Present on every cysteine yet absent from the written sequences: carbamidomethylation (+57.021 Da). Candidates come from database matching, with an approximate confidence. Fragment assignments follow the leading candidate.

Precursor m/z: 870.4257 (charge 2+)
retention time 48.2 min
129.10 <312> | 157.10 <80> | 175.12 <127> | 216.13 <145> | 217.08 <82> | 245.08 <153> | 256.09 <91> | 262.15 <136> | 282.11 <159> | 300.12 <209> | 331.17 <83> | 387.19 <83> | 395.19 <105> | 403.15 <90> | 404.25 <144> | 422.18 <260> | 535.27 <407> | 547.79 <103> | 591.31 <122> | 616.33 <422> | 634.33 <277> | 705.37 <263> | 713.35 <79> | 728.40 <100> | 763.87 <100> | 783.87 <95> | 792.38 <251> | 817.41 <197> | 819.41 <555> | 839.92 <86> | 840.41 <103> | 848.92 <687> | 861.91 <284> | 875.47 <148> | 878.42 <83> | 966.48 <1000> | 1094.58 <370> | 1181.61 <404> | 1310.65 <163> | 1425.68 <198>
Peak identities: a1 (129.10), b1 (157.10), y1 (175.12), int(SK) (216.13), int(TD) (217.08), int(DE) (245.08), y2 (262.15), int(GTDE) (403.15), y3 (422.18), y4 (535.27), y9++ (547.79), y10++ (591.31), y5-H2O (616.33), y5 (634.33), y6 (705.37), y12++ (713.35), y13++ (763.87), y14-NH3++ (783.87), y14++ (792.38), y7 (819.41), p-NH3++ (861.91), y8 (966.48), y9 (1094.58), y10 (1181.61), y11 (1310.65), y12 (1425.68)
Best candidate: [+43.0058]-LGTDESKFNAVLCSR (99%)
PTMs: carbamylation on the N-terminus; Bond coverage: 14 of 14; Protein match: Annexin A11 (ANXA11, P50995); Taxon: Homo sapiens; Measured neutral mass: 1738.837 Da; Residues the ladder does not order: none

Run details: Sampled organism(s): Homo sapiens. Sample details: clinical group: histologically normal; time: adult; material: natural killer cells; extract: basic reversed-phase peptide fractionation; method: basic reversed-phase fractionation, LTQ Orbitrap Elite; fraction: 08. The protease used was trypsin. Peptide fragmentation: HCD.